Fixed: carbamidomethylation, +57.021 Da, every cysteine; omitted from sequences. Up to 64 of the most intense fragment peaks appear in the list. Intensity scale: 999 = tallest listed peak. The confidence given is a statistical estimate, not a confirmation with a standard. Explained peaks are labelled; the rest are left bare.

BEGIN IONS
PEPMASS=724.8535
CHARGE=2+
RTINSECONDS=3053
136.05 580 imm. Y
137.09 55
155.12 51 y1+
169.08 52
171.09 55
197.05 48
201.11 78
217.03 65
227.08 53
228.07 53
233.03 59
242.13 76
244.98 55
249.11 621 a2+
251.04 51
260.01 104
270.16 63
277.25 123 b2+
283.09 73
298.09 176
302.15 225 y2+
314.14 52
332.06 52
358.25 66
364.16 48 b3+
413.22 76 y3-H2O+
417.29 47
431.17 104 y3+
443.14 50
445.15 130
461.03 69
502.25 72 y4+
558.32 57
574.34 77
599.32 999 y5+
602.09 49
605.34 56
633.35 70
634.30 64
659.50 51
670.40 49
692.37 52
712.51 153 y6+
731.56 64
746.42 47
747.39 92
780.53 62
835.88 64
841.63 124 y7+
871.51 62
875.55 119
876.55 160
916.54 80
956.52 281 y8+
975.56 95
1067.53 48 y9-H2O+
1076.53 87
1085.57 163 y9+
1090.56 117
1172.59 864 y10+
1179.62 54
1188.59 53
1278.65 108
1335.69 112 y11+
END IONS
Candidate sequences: {"LYSEDELPAEFK[Label:13C(6)15N(2)]": 0.99}
Theoretical neutral mass: 1447.6962 Da
Precursor mass error: -2.6 ppm
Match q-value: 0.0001
From protein: Cilia- and flagella-associated protein 20 (CFAP20, Q9Y6A4)
Position in protein: 171-182

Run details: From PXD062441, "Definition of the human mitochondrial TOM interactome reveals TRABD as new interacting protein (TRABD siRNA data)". The sample was prepared from Homo sapiens. Conditions of this sample: strain: HEK293 Flp-In T-REx; material: whole cell lysate; medium: SILAC DMEM high glucose with 10% dialyzed FBS; time: 72 h after siRNA transfection; silac mix: TRABD siRNA versus non-targeting siRNA. For digestion, trypsin was used. Setup: Orbitrap Ascend, HCD. Expect fragment mass errors of up to 0.5 m/z.